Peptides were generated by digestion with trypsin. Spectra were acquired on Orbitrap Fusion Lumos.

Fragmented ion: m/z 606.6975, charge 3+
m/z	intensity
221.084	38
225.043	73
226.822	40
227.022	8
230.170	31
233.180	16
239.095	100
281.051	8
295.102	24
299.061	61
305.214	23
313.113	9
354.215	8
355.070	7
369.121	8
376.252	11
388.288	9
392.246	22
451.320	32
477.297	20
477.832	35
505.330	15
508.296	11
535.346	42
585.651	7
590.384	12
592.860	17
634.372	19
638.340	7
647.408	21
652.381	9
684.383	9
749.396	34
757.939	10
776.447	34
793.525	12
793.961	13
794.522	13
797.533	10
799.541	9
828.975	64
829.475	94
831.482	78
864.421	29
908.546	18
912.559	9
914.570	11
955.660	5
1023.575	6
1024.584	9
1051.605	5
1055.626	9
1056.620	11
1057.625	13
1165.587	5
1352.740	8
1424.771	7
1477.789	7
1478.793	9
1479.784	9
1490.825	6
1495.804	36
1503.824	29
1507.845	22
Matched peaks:
y4++ 535.346
y3++ 477.832
b4 749.396
y1 451.320
b5 864.421
cleaved tag 305.214
b1 392.246
b3 634.372
y5++ 592.860
b2 505.330
b7++ 684.383
Peptide: [+304.2071]-SLEN[+0.9840]DAK[+304.2071]K[+304.2071]
Reliability: very high, 99%
Mods: a TMTpro tag on the N-terminus, deamidation on N4, a TMTpro tag on K7 and a TMTpro tag on K8 | Monoisotopic mass: 1817.0716 Da | Bond coverage: 6 of 7 | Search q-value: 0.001 | Protein match: Uncharacterized protein (Bd2697, Q6MJS2) | Location: 86-93